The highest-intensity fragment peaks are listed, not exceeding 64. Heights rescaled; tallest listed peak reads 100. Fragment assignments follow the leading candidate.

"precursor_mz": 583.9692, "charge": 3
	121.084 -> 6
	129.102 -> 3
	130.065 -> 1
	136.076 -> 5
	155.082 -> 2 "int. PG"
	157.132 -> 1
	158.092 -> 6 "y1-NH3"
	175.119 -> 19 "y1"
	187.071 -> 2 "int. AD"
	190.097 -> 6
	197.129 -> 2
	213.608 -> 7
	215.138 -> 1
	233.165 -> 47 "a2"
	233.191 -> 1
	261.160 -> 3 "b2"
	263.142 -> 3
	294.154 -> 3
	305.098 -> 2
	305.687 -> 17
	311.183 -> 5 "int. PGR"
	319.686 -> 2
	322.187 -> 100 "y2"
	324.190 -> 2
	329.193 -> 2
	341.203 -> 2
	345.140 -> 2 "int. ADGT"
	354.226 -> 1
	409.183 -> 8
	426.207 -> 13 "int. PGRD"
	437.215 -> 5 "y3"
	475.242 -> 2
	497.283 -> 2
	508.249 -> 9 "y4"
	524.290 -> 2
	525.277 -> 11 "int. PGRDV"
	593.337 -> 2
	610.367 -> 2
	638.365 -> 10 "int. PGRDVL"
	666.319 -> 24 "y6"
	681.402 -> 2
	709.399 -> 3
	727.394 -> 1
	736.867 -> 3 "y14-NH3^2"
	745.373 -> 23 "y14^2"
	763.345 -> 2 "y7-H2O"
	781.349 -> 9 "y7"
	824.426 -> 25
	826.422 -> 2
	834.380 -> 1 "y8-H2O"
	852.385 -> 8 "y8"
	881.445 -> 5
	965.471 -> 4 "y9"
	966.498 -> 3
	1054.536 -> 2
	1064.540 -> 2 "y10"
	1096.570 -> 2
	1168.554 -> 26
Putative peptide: FIPGRDVLADGTADFR - 99%
Molecular formula: C78H120N22O24
Monoisotopic mass: 1748.8846 Da
Protein match: Fe-S cluster biogenesis protein NfuA, 4Fe-4S-binding domain (SAMN04488557_3465, A0A1I7NTS0)
Measured neutral mass: 1748.886 Da

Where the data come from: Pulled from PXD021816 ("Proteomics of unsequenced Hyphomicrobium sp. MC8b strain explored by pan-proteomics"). Taxon: Hyphomicrobium sp. MC8b. Recorded for this sample: strain: MC8b; material: cells; medium: mineral minimal medium; time: exponential phase; genome: PRJEB40967. The proteins underwent trypsin digestion. Acquisition instrument: Q Exactive HF.